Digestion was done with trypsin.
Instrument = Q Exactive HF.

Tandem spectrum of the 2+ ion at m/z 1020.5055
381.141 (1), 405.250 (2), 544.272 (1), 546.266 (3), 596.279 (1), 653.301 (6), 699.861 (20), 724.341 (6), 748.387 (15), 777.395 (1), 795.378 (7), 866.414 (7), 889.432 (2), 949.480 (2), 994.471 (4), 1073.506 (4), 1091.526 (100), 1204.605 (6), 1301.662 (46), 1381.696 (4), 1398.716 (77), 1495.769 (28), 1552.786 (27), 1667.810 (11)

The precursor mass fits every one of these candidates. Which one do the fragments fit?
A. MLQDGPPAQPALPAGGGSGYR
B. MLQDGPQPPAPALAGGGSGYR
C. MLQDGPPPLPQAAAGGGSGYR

Answer C: MLQDGPPPLPQAAAGGGSGYR. The matched b and y ions number 10 for A, 9 for B and 17 for C.

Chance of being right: 0.99
Ions assigned: 596.279 -> y6, 653.301 -> y7, 724.341 -> y8, 795.378 -> y9, 866.414 -> y10, 994.471 -> y11, 1091.526 -> y12, 546.266 -> y12++, 1204.605 -> y13, 1301.662 -> y14, 1398.716 -> y15, 699.861 -> y15++, 1495.769 -> y16, 748.387 -> y16++, 1552.786 -> y17, 1667.810 -> y18, 949.480 -> b9, 1073.506 -> y12-H2O, 1381.696 -> y15-NH3, 889.432 -> y19-H2O++, 405.250 -> internal PPPL